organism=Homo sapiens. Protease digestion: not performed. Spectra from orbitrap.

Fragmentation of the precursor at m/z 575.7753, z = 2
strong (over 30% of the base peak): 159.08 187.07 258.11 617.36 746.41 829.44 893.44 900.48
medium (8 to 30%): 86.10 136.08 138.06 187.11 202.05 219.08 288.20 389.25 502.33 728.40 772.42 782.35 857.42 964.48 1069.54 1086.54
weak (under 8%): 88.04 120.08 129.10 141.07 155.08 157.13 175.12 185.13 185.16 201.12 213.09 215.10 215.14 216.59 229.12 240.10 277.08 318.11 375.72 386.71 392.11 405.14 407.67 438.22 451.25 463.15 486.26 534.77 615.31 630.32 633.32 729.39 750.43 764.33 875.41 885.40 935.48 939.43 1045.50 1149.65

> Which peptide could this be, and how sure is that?
1. DAAM[+15.9949]EDLTRL (99%)

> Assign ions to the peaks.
[(288.20, "y(2)"), (389.25, "y(3)"), (502.33, "y(4)"), (617.36, "y(5)"), (746.41, "y(6)"), (893.44, "y(7)"), (964.48, "y(8)"), (187.07, "b(2)"), (258.11, "b(3)"), (405.14, "b(4)"), (728.40, "y(6)-H2O"), (829.44, "y(7)-CH4SO"), (438.22, "y(7)-H2O²⁺"), (900.48, "y(8)-CH4SO"), (240.10, "b(3)-H2O"), (88.04, "a(1)"), (159.08, "a(2)"), (201.12, "DL-CO internal"), (215.14, "LT internal"), (219.08, "AM[+15.9949] internal"), (229.12, "DL internal"), (277.08, "M[+15.9949]E internal"), (392.11, "M[+15.9949]ED internal"), (463.15, "AM[+15.9949]ED internal"), (86.10, "imm(L/I)")]

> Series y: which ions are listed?
y2, y3, y4, y5, y6, y7 and y8.

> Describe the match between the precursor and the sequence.
We calculate m/z 575.7741, so the error is +2.1 ppm.

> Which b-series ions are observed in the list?
b2, b3 and b4.

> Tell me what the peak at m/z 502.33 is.
Ion y(4) is the peak at m/z 502.33: the last 4 residues (LTRL), charge 1+.